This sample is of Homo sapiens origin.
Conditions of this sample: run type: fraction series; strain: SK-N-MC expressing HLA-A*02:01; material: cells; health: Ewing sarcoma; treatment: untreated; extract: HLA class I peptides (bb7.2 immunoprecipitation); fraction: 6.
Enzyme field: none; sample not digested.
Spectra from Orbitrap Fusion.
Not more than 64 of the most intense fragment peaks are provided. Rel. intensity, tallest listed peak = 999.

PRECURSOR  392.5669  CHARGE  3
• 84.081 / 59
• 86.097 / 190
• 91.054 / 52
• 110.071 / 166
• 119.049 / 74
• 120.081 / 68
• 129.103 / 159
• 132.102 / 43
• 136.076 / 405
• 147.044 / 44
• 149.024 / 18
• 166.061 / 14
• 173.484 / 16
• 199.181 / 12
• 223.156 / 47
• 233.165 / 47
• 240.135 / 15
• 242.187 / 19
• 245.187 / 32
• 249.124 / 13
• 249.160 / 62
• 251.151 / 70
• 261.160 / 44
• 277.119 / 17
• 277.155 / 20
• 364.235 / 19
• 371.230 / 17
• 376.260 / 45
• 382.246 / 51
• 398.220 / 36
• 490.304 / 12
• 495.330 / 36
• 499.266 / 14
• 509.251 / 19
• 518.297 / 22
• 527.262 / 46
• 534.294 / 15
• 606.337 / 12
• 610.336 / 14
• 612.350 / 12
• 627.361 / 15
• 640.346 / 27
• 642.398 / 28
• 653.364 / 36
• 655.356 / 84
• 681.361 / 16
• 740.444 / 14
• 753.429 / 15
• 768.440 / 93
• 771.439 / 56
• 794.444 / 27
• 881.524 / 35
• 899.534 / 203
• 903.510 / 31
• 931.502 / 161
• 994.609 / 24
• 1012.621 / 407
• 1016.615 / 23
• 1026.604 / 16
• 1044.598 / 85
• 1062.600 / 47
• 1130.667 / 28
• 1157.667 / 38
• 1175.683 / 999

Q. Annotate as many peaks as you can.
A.
132.102	y(1)
245.187	y(2)
382.246	y(3)
495.330	y(4)
642.398	y(5)
771.439	y(6)
899.534	y(7)
1012.621	y(8)
277.155	b(2)
534.294	b(4)
681.361	b(5)
794.444	b(6)
931.502	b(7)
1044.598	b(8)
364.235	y(3)-H2O
753.429	y(6)-H2O
881.524	y(7)-H2O
994.609	y(8)-H2O
249.160	a(2)
653.364	a(5)
903.510	a(7)
1175.683	precursor
223.156	int(IH-CO)
233.165	int(FI-CO)
242.187	int(LK)
249.124	int(EF-CO)
251.151	int(IH)
261.160	int(FI)
277.119	int(EF)
371.230	int(LKE)
398.220	int(FIH)
518.297	int(LKEF)
527.262	int(EFIH)
84.081	imm K-NH3
86.097	imm L/I
110.071	imm H
120.081	imm F
136.076	imm Y

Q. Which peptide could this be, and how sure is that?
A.
1. YLKEFIHIL - 99%

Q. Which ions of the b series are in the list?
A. b2, b4, b5, b6, b7 and b8.

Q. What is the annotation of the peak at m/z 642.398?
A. The signal at m/z 642.398 is annotated y(5): the last 5 residues (FIHIL), charge 1+.

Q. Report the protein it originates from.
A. Actin-related protein 10 (ACTR10, Q9NZ32), residues 67 to 75.

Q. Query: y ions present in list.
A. y1, y2, y3, y4, y5, y6, y7 and y8.